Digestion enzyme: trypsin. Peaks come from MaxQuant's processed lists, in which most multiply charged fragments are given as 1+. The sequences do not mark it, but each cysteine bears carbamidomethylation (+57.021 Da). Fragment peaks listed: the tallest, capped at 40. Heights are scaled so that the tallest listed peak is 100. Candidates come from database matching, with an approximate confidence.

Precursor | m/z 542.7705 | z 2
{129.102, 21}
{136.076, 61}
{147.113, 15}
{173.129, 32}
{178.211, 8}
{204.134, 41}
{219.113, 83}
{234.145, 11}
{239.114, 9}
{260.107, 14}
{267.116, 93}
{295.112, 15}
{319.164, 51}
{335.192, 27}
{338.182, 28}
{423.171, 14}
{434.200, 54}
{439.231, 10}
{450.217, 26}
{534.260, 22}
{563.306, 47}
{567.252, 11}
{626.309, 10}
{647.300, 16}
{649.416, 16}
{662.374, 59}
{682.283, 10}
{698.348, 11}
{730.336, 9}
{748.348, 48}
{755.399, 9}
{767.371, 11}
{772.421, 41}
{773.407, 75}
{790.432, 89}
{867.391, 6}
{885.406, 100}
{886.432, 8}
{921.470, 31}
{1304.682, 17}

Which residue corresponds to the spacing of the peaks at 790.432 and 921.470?
Peak-to-peak difference 131.038; matches methionine (M), residue mass 131.040.

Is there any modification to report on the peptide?
No, nothing to report.

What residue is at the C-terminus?
The residue is lysine (K).

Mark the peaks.
147.113 -> y1 +K, 234.145 -> y2 +S, 335.192 -> y3 +T, 450.217 -> y4 +D, 563.306 -> y5 +L, 662.374 -> y6 +V, 790.432 -> y7 +Q, 921.470 -> y8 +M, 295.112 -> b2 +YM, 423.171 -> b3 +Q, 129.102 -> y1-H2O, 772.421 -> y7-H2O, 773.407 -> y7-NH3, 267.116 -> a2, 534.260 -> precursor-NH3^2, 260.107 -> MQ internal, 136.076 -> imm(Y)

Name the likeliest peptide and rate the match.
#1 YMQVLDTSK	0.99